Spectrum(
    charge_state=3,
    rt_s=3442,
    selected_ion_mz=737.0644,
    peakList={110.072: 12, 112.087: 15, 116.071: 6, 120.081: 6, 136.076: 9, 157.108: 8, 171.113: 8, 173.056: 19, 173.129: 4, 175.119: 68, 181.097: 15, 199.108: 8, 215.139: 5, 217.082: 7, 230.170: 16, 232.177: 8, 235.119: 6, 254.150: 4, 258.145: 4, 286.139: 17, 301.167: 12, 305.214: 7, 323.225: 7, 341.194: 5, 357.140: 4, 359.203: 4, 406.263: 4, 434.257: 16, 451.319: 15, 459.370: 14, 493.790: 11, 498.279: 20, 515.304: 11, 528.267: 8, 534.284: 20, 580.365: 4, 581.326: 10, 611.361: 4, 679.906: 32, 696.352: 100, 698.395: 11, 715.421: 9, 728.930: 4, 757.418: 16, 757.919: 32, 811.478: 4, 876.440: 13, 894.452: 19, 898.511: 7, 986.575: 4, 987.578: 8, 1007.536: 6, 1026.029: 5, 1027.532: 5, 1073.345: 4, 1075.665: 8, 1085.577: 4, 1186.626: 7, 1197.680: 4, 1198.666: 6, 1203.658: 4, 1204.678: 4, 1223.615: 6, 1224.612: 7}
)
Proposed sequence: (tmtpro)-EFDPTITDASLSLPSRR (prob. 0.99)
Modified residues: a TMTpro tag on the N-terminus | Precursor mass error: +0.1 ppm | Matched intensity: 58% | Bond coverage: 9 of 16 | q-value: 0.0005 | Source protein: Caldesmon (CALD1, Q05682) | Measured neutral mass: 2208.171 Da | Residues the ladder does not order: P4-T5, T7-D8, A9-L11, S12-L13, P14-R16
Peak identities: immonium R-NH3 at 112.087; immonium F at 120.081; y1-H2O at 157.108; internal PT-CO at 171.113; y1 at 175.119; internal PT-H2O at 181.097; internal PT at 199.108; internal TI at 215.139; internal TD at 217.082; intact tag at 305.214; internal PSR at 341.194; a1 at 406.263; b1 at 434.257; y9++ at 493.790; y4-NH3 at 498.279; y4 at 515.304; internal PTITD at 528.267; b2 at 581.326; y5-NH3 at 611.361; b3 at 696.352; y6-NH3 at 698.395; y6 at 715.421; y14++ at 757.418; y7-NH3 at 811.478; b5-H2O at 876.440; b5 at 894.452; y8-NH3 at 898.511; y9 at 986.575; b6 at 1007.536; b8 at 1223.615; b8 isotope at 1224.612

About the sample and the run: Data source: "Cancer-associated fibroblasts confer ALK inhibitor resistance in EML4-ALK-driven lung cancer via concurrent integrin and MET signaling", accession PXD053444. This sample is of Homo sapiens origin. Sample conditions: run type: fraction series; extract: whole proteome (no phospho-enrichment); tmt channels: vehicle (DMSO) or ALK inhibitor (AL1), monoculture or coculture with fibroblasts, 4 replicates each; fraction: 11. The proteins had been digested by trypsin. Tandem mass spectra were obtained on Q Exactive by means of HCD fragmentation.